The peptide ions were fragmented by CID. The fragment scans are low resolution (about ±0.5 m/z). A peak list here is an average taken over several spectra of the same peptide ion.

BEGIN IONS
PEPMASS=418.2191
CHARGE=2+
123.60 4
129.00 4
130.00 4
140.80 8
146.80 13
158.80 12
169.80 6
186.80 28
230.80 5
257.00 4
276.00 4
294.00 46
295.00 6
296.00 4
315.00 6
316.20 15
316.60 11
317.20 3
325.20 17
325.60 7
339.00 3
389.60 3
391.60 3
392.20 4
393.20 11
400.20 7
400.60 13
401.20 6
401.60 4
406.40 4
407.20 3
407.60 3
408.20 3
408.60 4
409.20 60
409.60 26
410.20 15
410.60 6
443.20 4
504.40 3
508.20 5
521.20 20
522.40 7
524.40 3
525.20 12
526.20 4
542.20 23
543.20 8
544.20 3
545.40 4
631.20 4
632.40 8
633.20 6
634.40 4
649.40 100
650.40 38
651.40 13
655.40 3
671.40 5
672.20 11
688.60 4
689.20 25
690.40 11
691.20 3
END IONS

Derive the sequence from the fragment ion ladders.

The 2+ precursor at m/z 418.2191 corresponds to a neutral mass of 834.424 Da.

The y series goes from the C-terminus, and its starting value is water plus a proton (19.018):
y1 146.80: +127.78 = K/Q
y2 294.00: +147.20 = F
y3 393.20: +99.20 = V
y4 521.20: +128.00 = K/Q
y5 649.40: +128.20 = K/Q
What is left from the last y ion to MH+: 186.03 = possibly W, or A + D, or E + G, or S + V (order not shown)

Take a proton (1.007) as the start and read the b series from the N-terminus:
b? 186.80: +185.79 = possibly W, or A + D, or E + G, or S + V (order not shown)
b? 315.00: +128.20 = K/Q
b? 443.20: +128.20 = K/Q
b? 542.20: +99.00 = V
b? 689.20: +147.00 = F
Mass difference, last b ion to MH+ minus H2O: 128.22 = K/Q

Partial sequence: [185.79 Da](K/Q)(K/Q)VF(K/Q).

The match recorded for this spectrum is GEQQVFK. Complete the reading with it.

185.79: GE, 186.064 by calculation
The peptide's calculated mass is 834.424 Da.

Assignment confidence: 0.99
Marked peaks: 649.40 y5 | 409.20 parent-18(2+) | 294.00 y2 | 650.40 y5 M+1 | 186.80 b2 | 689.20 b6 | 542.20 b5 | 521.20 y4 | 325.20 y5(2+) | 146.80 y1 | 158.80 a2 | 525.20 b5-17 | 672.20 b6-17 | 393.20 y3 | 543.20 b5 M+1 | 315.00 b3 | 130.00 y1-17 | 129.00 y1-18 | 443.20 b4 | 526.20 b5-17 M+1